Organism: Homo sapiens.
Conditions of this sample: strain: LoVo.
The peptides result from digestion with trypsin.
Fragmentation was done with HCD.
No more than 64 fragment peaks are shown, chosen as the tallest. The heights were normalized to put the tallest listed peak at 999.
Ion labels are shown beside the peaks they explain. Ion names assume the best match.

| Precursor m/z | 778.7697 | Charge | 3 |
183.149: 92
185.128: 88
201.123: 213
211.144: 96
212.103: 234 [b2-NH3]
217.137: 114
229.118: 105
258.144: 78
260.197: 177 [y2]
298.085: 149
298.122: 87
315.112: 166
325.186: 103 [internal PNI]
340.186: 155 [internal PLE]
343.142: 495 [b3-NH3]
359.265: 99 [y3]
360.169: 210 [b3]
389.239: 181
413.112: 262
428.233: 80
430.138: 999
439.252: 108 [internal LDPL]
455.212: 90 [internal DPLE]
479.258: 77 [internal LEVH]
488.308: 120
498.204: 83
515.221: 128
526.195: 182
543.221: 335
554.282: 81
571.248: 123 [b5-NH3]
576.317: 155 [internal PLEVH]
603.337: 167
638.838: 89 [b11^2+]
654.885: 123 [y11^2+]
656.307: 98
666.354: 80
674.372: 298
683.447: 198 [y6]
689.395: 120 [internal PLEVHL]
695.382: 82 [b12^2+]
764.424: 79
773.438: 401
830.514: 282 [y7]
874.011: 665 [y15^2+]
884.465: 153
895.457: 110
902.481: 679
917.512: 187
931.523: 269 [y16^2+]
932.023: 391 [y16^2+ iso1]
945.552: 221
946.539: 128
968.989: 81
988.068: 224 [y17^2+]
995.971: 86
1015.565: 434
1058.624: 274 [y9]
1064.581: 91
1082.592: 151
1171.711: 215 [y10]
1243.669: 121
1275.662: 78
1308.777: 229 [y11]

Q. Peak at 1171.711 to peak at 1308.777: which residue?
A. The spacing of 137.066 matches histidine (H), whose residue mass is 137.059.

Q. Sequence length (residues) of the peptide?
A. Its length is 20 residues.

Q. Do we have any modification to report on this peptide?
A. Yes, modified as follows: carbamylation on the N-terminus.

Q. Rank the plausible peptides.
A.
1. [Carbamyl]-KGMLDPLEVHLLDFPNIVIK - 0.98